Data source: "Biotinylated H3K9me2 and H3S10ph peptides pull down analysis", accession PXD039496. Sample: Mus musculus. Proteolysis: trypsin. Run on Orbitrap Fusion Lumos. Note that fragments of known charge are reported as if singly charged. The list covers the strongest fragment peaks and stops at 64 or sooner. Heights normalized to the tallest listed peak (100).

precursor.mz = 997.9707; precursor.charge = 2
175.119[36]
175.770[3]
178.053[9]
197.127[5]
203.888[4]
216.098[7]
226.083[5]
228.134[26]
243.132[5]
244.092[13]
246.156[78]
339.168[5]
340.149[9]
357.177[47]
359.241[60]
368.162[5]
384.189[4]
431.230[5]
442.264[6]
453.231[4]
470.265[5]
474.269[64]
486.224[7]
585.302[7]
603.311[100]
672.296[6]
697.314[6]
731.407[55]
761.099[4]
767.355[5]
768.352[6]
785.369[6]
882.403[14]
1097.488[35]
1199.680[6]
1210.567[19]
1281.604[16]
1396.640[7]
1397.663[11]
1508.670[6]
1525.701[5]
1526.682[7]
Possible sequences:
  LNEIEDALSQC[Trioxidation]KEDLAR, probable, 90%
Molecular formula: C80H135N23O34S
Theoretical neutral mass: 1993.9262 Da
Bonds covered: 14 of 16
From protein: Keratin, type II cytoskeletal 1 (Krt1, P04104)
Neutral mass: 1993.927 Da
Fragment ions:
175.12 y1
216.10 SQ internal
226.08 NE-H2O internal
228.13 b2
244.09 NE internal
246.16 y2
339.17 b3-H2O
340.15 b3-NH3
357.18 b3
359.24 y3
442.26 a4
453.23 b4-NH3
470.27 b4
474.27 y4
486.22 NEIE internal
585.30 y5-H2O
603.31 y5
731.41 y6
767.36 b7-H2O
785.37 b7
882.40 y7
1097.49 y9
1210.57 y10
1281.60 y11
1396.64 y12
1508.67 y13-NH3